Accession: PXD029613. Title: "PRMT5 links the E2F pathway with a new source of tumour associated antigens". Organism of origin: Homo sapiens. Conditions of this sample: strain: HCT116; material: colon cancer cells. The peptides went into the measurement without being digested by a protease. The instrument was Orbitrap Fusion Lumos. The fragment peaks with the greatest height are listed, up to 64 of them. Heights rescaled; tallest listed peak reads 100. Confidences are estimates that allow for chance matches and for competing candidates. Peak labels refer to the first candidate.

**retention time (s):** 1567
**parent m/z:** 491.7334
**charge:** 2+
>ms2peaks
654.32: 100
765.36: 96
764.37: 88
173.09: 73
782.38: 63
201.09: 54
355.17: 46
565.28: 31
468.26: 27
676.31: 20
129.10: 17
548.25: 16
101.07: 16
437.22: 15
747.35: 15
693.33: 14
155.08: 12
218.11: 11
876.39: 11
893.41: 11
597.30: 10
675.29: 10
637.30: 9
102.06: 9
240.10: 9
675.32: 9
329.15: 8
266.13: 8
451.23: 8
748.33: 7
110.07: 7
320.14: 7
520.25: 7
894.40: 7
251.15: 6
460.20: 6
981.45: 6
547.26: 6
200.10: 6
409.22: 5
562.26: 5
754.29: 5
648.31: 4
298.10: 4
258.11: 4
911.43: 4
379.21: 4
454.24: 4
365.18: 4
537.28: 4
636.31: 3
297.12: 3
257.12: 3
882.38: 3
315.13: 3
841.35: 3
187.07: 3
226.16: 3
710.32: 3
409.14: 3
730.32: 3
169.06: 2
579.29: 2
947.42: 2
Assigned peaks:
218.11 → y2+ +QA
355.17 → y3+ +H
468.26 → y4+ +L
597.30 → y5+ +E
654.32 → y6+ +G
782.38 → y7+ +Q
201.09 → b2+ +EA
329.15 → b3+ +Q
765.36 → b7+
893.41 → b8+ +Q
200.10 → y2-H2O+
451.23 → y4-NH3+
579.29 → y5-H2O+
636.31 → y6-H2O+
637.30 → y6-NH3+
764.37 → y7-H2O+
747.35 → b7-H2O+
748.33 → b7-NH3+
876.39 → b8-NH3+
102.06 → a1+
173.09 → a2+
169.06 → int. GE-H2O
187.07 → int. GE
251.15 → int. LH
257.12 → int. AQG
266.13 → int. HQ
297.12 → int. QGE-H2O
315.13 → int. QGE
379.21 → int. LHQ
437.22 → int. GELH
101.07 → imm Q
110.07 → imm H
Best match: EAQGELHQA, probability 35% / EAQGELQHA, probability 30%
The peaks leave doubt about the order of one residue pair.